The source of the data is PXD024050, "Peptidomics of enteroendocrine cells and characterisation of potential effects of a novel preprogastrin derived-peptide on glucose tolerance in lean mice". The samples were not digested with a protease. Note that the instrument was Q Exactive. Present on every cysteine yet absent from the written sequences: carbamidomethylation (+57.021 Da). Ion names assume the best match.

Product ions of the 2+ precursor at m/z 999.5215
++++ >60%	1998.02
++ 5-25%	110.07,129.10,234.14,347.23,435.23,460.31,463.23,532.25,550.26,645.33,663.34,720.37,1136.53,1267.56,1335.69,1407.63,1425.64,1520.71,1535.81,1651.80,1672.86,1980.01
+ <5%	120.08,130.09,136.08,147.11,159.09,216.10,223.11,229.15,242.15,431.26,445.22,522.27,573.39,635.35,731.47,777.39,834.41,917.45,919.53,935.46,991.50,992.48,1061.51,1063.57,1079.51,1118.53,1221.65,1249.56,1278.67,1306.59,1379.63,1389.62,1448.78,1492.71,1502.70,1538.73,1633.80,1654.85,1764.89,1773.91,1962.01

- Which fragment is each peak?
  110.07 H immonium; 129.10 y1-H2O; 130.09 y1-NH3; 147.11 y1; 216.10 int(GGT); 234.14 y2; 347.23 y3; 435.23 a4; 445.22 b4-H2O; 460.31 y4; 463.23 b4; 522.27 a5; 532.25 b5-H2O; 550.26 b5; 573.39 y5; 635.35 a6; 645.33 b6-H2O; 663.34 b6; 720.37 b7; 731.47 y7; 777.39 b8; 834.41 b9; 917.45 b10-H2O; 919.53 y9; 935.46 b10; 992.48 b11; 1061.51 b12-H2O; 1063.57 y11; 1079.51 b12; 1118.53 b13-H2O; 1136.53 b13; 1221.65 y13; 1249.56 b14-H2O; 1267.56 b14; 1278.67 y14; 1306.59 b15-H2O; 1335.69 y15; 1407.63 b16-H2O; 1425.64 b16; 1448.78 y16; 1520.71 b17-H2O; 1535.81 y17; 1538.73 b17; 1633.80 b18-H2O; 1651.80 b18; 1654.85 y18-H2O; 1672.86 y18; 1764.89 b19; 1773.91 y19; 1998.02 prec

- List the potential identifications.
  1. [-17.0265]-QLTHSLGGGTGSGMGTLLISK 99%